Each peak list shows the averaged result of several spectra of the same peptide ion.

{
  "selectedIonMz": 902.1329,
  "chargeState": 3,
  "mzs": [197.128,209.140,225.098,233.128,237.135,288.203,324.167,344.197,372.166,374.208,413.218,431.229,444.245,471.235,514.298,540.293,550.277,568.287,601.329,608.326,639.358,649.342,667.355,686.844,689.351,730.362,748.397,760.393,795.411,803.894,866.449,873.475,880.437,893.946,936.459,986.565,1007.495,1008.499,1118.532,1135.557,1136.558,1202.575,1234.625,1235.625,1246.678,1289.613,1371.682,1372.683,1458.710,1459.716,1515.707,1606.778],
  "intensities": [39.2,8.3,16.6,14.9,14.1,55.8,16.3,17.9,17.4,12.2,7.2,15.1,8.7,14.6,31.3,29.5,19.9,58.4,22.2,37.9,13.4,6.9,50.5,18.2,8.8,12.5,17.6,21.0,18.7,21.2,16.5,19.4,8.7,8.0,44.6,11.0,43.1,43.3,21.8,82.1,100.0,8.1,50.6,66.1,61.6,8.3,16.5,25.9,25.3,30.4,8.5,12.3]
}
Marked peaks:
mz,ion
288.203,y2
374.208,internal-PYL
444.245,b8-H2O++
608.326,b5
689.351,y6
760.393,y7
873.475,y8
986.565,y9
1246.678,y11
1458.710,b13
1459.716,b13 isotope
Peptide candidates:
- RHNTVPLSFADGYPYLLANEASLR (90%)
Modifications: none
Species: Escherichia coli

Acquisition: Organism(s): Escherichia coli. Fragmentation technique: HCD.